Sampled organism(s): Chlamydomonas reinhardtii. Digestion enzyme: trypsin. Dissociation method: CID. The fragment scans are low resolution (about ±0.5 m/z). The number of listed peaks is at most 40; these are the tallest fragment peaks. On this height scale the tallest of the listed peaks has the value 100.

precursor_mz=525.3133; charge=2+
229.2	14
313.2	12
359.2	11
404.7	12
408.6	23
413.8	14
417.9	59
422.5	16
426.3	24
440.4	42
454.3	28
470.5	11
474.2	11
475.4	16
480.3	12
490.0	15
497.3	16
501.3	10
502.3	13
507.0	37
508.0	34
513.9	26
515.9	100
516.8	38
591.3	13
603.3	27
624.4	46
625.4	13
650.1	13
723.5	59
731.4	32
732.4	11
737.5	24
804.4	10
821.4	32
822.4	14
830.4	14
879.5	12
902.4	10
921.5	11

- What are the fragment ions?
  454.3 is y4, 624.4 is y6 +VA, 737.5 is y7 +L, 404.7 is y8²⁺ +A, 879.5 is y9 +A, 440.4 is y9²⁺, 490.0 is y10²⁺ +V, 313.2 is b4, 426.3 is b5 +L, 804.4 is b9, 229.2 is y2-NH3, 515.9 is precursor-H2O²⁺, 625.4 is y6 M+1

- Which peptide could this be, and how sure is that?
  AVAALVAAHAR (confidence 99%)

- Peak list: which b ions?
  b4, b5 and b9.

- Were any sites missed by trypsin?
  No, none.

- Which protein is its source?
  Uncharacterized protein (CHLRE_11g479250v5, A0A2K3D8J9), residues 397 to 407.

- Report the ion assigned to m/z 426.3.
  m/z 426.3, ion b5, the first 5 residues (AVAAL), charge 1+.